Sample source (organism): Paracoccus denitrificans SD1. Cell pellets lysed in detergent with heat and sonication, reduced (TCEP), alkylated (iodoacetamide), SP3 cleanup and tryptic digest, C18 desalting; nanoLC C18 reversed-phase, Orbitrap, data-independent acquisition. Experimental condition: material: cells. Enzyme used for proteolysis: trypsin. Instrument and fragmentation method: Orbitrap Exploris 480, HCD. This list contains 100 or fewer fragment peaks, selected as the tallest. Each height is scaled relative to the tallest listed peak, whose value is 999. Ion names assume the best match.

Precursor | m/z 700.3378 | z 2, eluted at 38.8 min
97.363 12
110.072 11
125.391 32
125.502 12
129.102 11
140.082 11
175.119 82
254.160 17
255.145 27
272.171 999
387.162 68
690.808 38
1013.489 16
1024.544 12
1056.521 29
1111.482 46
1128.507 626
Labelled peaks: 175.119 (y1); 272.171 (y2); 387.162 (b3); 1013.489 (b9); 1128.507 (b10); 254.160 (y2-18); 255.145 (y2-17); 1111.482 (b10-17)
Possible identities:
1. RDDGNVGWIDPR: 90%
Modifications: none
Formula: C59H90N20O20
Monoisotopic mass: 1398.6640 Da
Intensity explained: 92%
Protein: Ribosome hibernation promoting factor (hpf, A1B597)
Residues: 178-189
Taxon: Paracoccus denitrificans
Neutral mass: 1398.661 Da